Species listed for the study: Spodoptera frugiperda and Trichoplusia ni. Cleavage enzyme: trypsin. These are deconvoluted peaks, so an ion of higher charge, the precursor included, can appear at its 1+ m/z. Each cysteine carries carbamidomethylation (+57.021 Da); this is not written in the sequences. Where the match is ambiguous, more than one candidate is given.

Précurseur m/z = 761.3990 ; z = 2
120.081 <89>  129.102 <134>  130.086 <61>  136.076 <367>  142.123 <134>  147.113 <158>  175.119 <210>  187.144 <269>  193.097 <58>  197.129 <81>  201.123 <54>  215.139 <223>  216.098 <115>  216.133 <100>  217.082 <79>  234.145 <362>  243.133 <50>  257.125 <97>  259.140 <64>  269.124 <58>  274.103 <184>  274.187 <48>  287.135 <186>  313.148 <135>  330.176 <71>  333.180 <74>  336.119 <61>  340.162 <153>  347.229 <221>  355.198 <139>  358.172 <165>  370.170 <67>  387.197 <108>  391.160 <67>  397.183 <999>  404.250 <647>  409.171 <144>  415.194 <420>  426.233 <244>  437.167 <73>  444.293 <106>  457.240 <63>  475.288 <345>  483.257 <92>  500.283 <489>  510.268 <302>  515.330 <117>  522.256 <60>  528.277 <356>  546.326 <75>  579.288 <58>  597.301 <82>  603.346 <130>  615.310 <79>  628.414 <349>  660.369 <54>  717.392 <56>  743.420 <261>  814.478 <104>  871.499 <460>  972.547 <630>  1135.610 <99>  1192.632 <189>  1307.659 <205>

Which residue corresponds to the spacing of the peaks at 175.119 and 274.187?
That is a gap of 99.068, so it matches valine (V) (residue mass 99.068).

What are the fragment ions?
175.119  y1
274.187  y2
444.293  y4
515.330  y5
628.414  y6
814.478  y8
871.499  y9
972.547  y10
1135.610  y11
1192.632  y12
1307.659  y13
215.139  b2
197.129  b2-H2O
187.144  a2
274.103  int(TDG)
336.119  int(DGY)
437.167  int(TDGY)
136.076  Y immonium

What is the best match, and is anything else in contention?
{"ITDGYTGADLAGLVR": "very strong"}